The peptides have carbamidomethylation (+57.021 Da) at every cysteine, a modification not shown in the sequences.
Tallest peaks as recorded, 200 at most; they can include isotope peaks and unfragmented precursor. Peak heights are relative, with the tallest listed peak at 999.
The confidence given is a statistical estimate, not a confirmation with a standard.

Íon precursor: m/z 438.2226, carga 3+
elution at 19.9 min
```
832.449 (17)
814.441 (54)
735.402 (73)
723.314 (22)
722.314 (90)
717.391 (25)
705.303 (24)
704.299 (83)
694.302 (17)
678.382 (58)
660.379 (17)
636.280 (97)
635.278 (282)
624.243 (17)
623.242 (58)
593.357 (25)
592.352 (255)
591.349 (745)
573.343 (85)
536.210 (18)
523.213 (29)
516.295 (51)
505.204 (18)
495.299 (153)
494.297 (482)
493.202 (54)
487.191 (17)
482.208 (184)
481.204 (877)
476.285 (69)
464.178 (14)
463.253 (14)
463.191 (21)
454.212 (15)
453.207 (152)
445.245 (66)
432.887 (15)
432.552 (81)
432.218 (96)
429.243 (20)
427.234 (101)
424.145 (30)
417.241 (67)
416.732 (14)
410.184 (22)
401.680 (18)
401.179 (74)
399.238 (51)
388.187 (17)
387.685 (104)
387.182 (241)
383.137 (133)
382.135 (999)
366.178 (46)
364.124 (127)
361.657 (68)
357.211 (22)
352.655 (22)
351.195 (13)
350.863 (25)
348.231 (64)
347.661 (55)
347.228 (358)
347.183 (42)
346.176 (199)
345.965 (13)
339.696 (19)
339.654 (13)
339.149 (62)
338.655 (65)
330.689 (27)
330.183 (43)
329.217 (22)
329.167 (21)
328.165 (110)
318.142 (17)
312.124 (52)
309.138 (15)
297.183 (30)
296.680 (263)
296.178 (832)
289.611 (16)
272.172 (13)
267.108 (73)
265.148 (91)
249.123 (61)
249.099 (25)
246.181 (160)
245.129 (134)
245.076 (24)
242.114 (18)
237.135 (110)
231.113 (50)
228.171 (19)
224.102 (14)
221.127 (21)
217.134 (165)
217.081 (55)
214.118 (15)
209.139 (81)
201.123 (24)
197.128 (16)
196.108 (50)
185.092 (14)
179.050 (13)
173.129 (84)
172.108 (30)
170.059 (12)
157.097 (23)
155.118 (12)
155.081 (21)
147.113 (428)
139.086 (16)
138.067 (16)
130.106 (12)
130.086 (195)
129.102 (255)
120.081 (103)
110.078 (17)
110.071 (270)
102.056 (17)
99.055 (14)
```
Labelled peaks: 102.056 (imm. E) | 110.071 (imm. H) | 120.081 (imm. F) | 129.102 (y1-H2O) | 130.086 (y1-NH3) | 130.106 (y1-H2O 13C) | 147.113 (y1) | 155.081 (internal PG) | 157.097 (internal SP-CO) | 173.129 (internal TV-CO) | 185.092 (internal SP) | 197.128 (internal VP) | 201.123 (internal TV) | 209.139 (internal HV-CO) | 217.081 (a2) | 217.134 (internal PF-CO) | 221.127 (internal FT-CO) | 224.102 (internal PGS-H2O) | 228.171 (y2-H2O) | 231.113 (internal FT-H2O) | 237.135 (internal HV) | 242.114 (internal PGS) | 245.076 (b2) | 245.129 (internal PF) | 246.181 (y2) | 249.099 (internal EH-H2O) | 249.123 (internal FT) | 267.108 (internal EH) | 296.178 (y5²⁺) | 296.680 (y5²⁺ 13C) | 297.183 (y5²⁺ 13C2) | 309.138 (b6-H2O²⁺) | 318.142 (b6²⁺) | 328.165 (internal PFT-H2O) | 329.167 (internal PFT-H2O 13C) | 329.217 (y3-H2O) | 330.689 (y6-H2O²⁺) | 339.696 (y6²⁺) | 346.176 (internal PFT) | 347.228 (y3) | 348.231 (y3 13C) | 352.655 (b7-H2O²⁺) | 361.657 (b7²⁺) | 364.124 (b3-H2O) | 366.178 (internal EHV) | 382.135 (b3) | 383.137 (b3 13C) | 401.179 (b8-H2O²⁺) | 401.680 (b8-H2O²⁺ 13C) | 410.184 (b8²⁺) | 416.732 (y8²⁺) | 432.218 (p-H2O³⁺) | 432.552 (p-H2O³⁺ 13C) | 432.887 (p-H2O³⁺ 13C2) | 445.245 (internal PFTV) | 453.207 (a4) | 454.212 (a4 13C) | 463.191 (b4-H2O) | 476.285 (y4-H2O) | 481.204 (b4) | 482.208 (b4 13C) | 494.297 (y4) | 495.299 (y4 13C) | 573.343 (y5-H2O) | 591.349 (y5) | 592.352 (y5 13C) | 593.357 (y5 13C2) | 635.278 (b6) | 636.280 (b6 13C) | 678.382 (y6) | 704.299 (b7-H2O) | 705.303 (b7-H2O 13C) | 717.391 (y7-H2O) | 722.314 (b7) | 723.314 (b7 13C) | 735.402 (y7) | 814.441 (y8-H2O) | 832.449 (y8)
Peptide call: DEHVPGSPFTVK
Estimated confidence: 99%
Alternative assignments: none
Chemical formula: C59H89N15O19
Monoisotopic mass: 1311.6459 Da
Precursor error: +0.0 ppm
Protein: Filamin-B (FLNB, O75369)
Position in protein: 2077-2088
Organism: Homo sapiens
Residues the ladder does not order: D1-E2

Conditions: Sample: Homo sapiens. Experimental condition: run type: fraction series; strain: Hep3B; material: cells; health: hepatocellular carcinoma; method: Q Exactive, data-dependent LC-MS/MS; fraction: fraction 24. Fragmentation mode: HCD.